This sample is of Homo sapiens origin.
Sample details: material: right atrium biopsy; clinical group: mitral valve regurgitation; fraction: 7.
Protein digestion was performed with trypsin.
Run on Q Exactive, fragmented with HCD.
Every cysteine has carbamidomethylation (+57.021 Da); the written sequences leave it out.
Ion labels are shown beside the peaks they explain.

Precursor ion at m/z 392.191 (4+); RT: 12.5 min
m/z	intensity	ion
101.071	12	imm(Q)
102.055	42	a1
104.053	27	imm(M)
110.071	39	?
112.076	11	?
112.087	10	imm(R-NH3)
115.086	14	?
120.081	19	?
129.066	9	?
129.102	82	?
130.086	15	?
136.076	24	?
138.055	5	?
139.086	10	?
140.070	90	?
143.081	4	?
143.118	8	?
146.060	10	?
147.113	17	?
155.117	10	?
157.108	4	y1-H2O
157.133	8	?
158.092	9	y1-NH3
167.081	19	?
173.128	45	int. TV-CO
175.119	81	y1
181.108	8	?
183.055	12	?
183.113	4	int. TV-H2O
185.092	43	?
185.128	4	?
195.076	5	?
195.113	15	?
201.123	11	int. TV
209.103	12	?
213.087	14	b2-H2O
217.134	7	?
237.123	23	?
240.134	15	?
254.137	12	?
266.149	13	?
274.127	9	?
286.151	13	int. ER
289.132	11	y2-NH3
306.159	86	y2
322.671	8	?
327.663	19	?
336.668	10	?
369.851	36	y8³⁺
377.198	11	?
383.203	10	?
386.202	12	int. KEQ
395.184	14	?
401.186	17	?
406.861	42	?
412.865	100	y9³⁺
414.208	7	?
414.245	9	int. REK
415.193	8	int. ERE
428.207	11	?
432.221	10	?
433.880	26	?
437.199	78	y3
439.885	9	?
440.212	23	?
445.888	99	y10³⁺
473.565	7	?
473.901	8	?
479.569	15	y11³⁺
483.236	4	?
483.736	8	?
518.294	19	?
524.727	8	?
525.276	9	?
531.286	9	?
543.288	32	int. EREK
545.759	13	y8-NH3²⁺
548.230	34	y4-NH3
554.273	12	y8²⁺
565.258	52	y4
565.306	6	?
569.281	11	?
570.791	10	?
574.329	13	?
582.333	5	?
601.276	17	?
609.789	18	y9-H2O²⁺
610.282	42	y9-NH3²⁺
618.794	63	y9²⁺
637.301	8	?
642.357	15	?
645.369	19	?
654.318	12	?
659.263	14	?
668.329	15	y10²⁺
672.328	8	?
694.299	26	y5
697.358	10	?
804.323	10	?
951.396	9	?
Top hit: ETVEREKEQMMR - 99%
Formula: C62H108N20O23S2 | Calculated mass: 1564.7338 Da | Backbone bonds with an ion: 9 of 11 | Species: Homo sapiens | Observed mass: 1564.735 Da | Residues the ladder does not order: R5-K7